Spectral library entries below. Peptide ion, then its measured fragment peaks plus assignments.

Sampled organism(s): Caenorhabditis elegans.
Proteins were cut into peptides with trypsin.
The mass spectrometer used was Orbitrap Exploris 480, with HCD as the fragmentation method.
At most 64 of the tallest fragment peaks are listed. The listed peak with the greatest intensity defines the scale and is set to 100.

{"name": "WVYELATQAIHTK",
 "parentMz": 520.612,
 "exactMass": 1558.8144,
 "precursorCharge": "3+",
 "mz_array": [120.080,258.159,159.091,129.102,136.075,798.438,293.111,147.112,241.133,385.255,277.116,265.118,513.315,170.059,175.118,869.478,569.343,248.160,982.566,132.080,612.380,249.122,286.153,130.086,806.454,197.127,498.300,199.180,893.484,680.366,130.065,779.453,697.389,157.133,385.209,143.118,233.164,367.207,740.439,561.230,269.128,211.143,674.314,187.087,1111.616,207.112,406.197,926.497,215.139,660.349,318.143,209.128,235.109,186.126,496.287,235.143,778.442,340.691,213.137,593.811,263.139,533.231,637.839,759.421],
 "intensity_array": [100,86,65,64,64,44,44,39,38,36,33,32,32,31,31,29,29,25,24,24,23,21,20,20,19,18,18,18,18,17,17,17,17,17,16,15,15,14,14,13,13,13,13,13,13,12,12,12,12,12,12,12,11,11,11,11,11,11,11,11,11,10,10,10],
 "annotation": ["","a2","immonium W","y1-H2O","immonium Y","y7","","y1","","","","","","","","y8","y5","y2","y9","","","","b2","y1-NH3","","","y4","","","y6-NH3","","","y6","","","","","y3-H2O","","","","","","","y10","","internal-YEL","","","","","","","","","","","y6-NH3 2+","","","","","y11 2+",""]}
Estimated probability: 99%